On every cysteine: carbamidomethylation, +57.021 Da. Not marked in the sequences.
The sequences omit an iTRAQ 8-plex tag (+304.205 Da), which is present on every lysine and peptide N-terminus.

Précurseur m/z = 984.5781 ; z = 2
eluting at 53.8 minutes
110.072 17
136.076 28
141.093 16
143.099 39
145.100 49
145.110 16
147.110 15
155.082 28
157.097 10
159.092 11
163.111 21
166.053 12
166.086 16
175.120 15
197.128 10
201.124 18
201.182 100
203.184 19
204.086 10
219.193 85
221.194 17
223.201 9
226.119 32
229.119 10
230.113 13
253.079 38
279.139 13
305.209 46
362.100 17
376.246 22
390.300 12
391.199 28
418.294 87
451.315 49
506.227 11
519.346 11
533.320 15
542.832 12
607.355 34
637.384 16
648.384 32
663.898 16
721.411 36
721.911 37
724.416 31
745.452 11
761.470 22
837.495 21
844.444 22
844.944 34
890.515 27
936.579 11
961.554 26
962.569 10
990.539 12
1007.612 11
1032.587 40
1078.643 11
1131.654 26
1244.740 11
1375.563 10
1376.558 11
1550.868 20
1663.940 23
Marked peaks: y1 at 451.315, y3 at 637.384, y4 at 724.416, y5 at 837.495, y6 at 936.579, y7 at 1007.612, y8 at 1078.643, y12 at 1550.868, b1 at 418.294, b2 at 519.346, b3 at 648.384, b4 at 761.470, b5 at 890.515, b6 at 961.554, b7 at 1032.587, b8 at 1131.654, b9 at 1244.740, a1 at 390.300
Plausible peptides:
  ITELEAAVISGEK (prob. 99%)
Chemical formula: C73[13C]14H150N20[15N]2O28 | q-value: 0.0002 | Precursor neutral mass: 1967.142 Da | Order not fixed by the main ion series: G11-E12

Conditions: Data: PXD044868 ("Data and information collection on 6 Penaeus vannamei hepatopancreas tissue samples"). The sample under study is from Penaeus vannamei. The sample: material: hepatopancreas; treatment: white spot syndrome virus infection; time: 12 h post infection. The digest was prepared with trypsin. Measured on Q Exactive HF.